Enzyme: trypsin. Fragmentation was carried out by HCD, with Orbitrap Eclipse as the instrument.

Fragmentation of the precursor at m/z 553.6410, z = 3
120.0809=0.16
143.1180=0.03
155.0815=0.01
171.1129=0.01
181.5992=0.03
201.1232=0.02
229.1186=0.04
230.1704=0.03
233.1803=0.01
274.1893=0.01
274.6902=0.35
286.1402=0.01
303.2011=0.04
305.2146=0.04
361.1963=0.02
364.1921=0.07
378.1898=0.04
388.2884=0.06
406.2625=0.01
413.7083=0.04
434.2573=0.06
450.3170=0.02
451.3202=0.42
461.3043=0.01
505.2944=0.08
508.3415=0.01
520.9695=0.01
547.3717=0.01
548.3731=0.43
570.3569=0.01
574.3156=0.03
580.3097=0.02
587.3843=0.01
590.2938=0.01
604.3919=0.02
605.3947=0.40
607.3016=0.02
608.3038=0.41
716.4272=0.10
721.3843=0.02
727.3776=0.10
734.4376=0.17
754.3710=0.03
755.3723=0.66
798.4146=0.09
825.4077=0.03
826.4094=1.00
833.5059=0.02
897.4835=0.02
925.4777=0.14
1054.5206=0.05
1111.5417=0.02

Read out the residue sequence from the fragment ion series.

Neutral precursor mass: 1657.901 Da, from m/z 553.6410 at charge 3+.

Reading the y ions from the C-terminus, with water plus a proton (19.018) as the start:
y1 451.3202: +432.3024 = K(+304.21)
y2 548.3731: +97.0529 = P
y3 605.3947: +57.0216 = G
y4 734.4376: +129.0429 = E
y5 833.5059: +99.0683 = V
Remaining mass between the last y ion and MH+: 825.40 = an unread stretch

b ladder as read from the N-terminus, with a proton (1.007) as the base:
b1 434.2573: +433.2500 = E with the terminal +304.21
b2 505.2944: +71.0371 = A
b3 608.3038: +103.0094 = C
b4 755.3723: +147.0685 = F
b5 826.4094: +71.0371 = A
b6 925.4777: +99.0683 = V
b7 1054.5206: +129.0429 = E
b8 1111.5417: +57.0211 = G
Delta (MH+ - H2O - last b): 529.36 = a gap consistent with K(+304.21) + P

[TMTpro]-EACFAVEGPK[TMTpro] matches; calculated mass 1657.899 Da.

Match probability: 99%
Labelled peaks:
826.4094,b5
755.3723,b4
548.3731,y2
451.3202,y1
608.3038,b3
605.3947,y3
274.6902,y2(2+)
734.4376,y4
120.0809,F immonium
925.4777,b6
716.4272,y4-H2O
727.3776,a4
798.4146,a5
505.2944,b2
434.2573,b1
1054.5206,b7
305.2146,cleaved tag
303.2011,y3(2+)
229.1186,VE internal
143.1180,AV-CO internal
1111.5417,b8
201.1232,VE-CO internal
833.5059,y5
580.3097,a3
897.4835,a6
155.0815,GP internal
406.2625,a1
286.1402,VEG internal
590.2938,b3-H2O
171.1129,AV internal
587.3843,y3-H2O